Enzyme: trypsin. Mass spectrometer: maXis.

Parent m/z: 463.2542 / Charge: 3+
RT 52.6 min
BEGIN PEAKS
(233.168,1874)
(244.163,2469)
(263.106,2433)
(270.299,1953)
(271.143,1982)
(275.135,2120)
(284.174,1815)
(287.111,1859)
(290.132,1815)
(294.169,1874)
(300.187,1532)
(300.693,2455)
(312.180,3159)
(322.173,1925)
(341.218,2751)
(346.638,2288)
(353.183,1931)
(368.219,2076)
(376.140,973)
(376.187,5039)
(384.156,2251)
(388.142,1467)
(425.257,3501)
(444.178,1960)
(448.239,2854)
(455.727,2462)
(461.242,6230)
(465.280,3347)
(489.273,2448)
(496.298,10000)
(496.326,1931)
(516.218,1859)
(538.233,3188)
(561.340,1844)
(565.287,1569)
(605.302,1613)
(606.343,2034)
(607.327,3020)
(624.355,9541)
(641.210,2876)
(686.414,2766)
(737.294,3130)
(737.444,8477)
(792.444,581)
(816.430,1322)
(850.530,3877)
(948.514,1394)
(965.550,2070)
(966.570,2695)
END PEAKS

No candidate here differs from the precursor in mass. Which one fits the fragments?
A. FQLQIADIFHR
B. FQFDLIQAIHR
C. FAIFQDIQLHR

B, FQFDLIQAIHR.

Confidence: 99%
Fragment annotation: y2-H2O (294.169), y2 (312.180), FDL internal (376.187), y3 (425.257), FDLI internal (489.273), y4 (496.298), b4 (538.233), b10²⁺ (607.327), y5 (624.355), y6 (737.444), y7 (850.530), y8-NH3 (948.514), y8 (965.550)